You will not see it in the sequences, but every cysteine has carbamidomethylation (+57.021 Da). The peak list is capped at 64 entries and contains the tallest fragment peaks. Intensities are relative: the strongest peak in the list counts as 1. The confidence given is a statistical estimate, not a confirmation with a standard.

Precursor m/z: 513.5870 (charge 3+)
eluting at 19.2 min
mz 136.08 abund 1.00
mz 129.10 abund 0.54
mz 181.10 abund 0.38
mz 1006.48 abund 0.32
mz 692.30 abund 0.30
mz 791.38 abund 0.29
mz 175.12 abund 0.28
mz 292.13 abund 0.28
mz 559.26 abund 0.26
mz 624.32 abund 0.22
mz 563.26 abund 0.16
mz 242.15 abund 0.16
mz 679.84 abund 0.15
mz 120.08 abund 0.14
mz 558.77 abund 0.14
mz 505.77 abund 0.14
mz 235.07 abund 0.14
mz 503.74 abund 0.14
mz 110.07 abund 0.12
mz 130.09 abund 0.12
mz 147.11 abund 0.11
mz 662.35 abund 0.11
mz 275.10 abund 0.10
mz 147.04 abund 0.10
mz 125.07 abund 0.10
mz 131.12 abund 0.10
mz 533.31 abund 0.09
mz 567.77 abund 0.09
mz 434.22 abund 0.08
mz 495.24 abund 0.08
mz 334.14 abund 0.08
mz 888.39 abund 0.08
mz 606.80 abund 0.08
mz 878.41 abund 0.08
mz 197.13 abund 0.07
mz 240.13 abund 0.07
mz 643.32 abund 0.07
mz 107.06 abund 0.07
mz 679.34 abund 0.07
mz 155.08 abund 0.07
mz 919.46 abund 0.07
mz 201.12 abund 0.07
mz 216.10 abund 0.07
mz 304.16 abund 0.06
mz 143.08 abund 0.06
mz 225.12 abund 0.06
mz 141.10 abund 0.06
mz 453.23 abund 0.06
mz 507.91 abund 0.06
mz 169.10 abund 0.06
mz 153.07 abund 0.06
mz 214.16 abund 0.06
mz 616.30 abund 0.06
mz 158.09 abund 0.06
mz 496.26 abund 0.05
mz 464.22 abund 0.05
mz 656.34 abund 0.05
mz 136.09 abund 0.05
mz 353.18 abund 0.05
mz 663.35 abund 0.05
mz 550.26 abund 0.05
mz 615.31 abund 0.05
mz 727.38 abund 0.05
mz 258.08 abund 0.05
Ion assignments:
  136.08 Y immonium
  158.09 y1-NH3+
  175.12 y1+
  214.16 internal QL-CO
  216.10 internal QS
  242.15 internal QL
  275.10 b2-NH3+
  292.13 b2+
  304.16 y2+
  495.24 y8-NH3++
  503.74 y8++
  507.91 parent-NH3+++
  533.31 y4+
  558.77 y9-H2O++
  559.26 y9-NH3++
  567.77 y9++
  615.31 y10-H2O++
  624.32 y10++
  662.35 y5+
  679.34 y11-H2O++
  679.84 y11-NH3++
  791.38 y6+
  919.46 y7+
  1006.48 y8+
Proposed peptide: YQLQSQEETKER [secure]
Modifications: none
Elemental formula: C64H103N19O25
Theoretical neutral mass: 1537.7372 Da
Intensity explained: 50%
Backbone bonds with an ion: 9 of 11
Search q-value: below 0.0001
Neutral mass: 1537.739 Da
Probable second peptide in the scan: M(ox)SVEEVCR (2+), giving b2+ 235.07, b3+ 334.14, y3+ 434.22, y4+ 563.26, y5+ 692.30, y7+ 878.41

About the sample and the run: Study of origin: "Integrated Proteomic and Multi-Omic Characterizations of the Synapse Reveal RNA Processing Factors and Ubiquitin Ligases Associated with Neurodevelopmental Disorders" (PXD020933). Organisms in this study: Homo sapiens and Mus musculus. Recorded for this sample: strain: hiPSC-derived induced neurons; material: induced neurons; time: 3 weeks; extract: postsynaptic density fraction. Digestion: trypsin. Acquired on Q Exactive with HCD.